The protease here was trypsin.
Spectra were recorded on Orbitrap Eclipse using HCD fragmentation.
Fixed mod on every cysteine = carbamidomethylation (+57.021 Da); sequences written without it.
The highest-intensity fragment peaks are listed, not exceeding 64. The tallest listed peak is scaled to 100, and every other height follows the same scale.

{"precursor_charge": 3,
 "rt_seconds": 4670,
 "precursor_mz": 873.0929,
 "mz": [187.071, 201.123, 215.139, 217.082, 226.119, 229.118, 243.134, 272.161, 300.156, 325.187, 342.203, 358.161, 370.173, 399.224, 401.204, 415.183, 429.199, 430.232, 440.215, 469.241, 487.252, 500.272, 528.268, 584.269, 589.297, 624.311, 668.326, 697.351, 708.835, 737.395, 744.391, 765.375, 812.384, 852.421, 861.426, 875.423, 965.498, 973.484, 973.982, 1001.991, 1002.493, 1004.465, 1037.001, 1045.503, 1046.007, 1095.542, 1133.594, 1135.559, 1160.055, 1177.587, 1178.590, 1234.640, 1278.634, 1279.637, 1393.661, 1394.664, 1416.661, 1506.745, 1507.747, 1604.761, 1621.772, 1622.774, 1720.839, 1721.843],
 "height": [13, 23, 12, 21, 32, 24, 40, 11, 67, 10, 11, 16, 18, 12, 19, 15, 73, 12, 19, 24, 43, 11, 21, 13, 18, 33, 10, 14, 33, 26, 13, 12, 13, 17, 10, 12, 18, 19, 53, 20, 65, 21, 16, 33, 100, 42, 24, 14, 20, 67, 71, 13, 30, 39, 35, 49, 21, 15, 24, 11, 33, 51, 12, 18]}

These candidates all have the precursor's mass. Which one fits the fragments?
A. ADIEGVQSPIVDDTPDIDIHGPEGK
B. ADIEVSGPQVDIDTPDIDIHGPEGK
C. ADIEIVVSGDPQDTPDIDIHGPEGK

ADIEVSGPQVDIDTPDIDIHGPEGK, candidate B. The counts of b and y ions that match are 14 for A, 20 for B and 13 for C.

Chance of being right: 0.99
Annotation:
430.232 y4
487.252 y5 +G
624.311 y6 +H
737.395 y7 +I
852.421 y8 +D
965.498 y9 +I
1177.587 y11 +PD
589.297 y11 2+
1278.634 y12 +T
1393.661 y13 +D
1506.745 y14 +I
1621.772 y15 +D
1720.839 y16 +V
973.484 y18 2+ +PQ
1001.991 y19 2+ +G
1045.503 y20 2+ +S
187.071 b2 +AD
300.156 b3 +I
429.199 b4 +E
528.268 b5 +V
469.241 y5-H2O
1037.001 y20-NH3 2+
272.161 a3
401.204 a4
500.272 a5
325.187 internal-PQV
342.203 internal-IEV
358.161 internal-DIE
370.173 internal-SGPQ
440.215 internal-PQVD
668.326 internal-PQVDID
1178.590 y11 iso1
1279.637 y12 iso1
1394.664 y13 iso1
1507.747 y14 iso1
1622.774 y15 iso1
1721.843 y16 iso1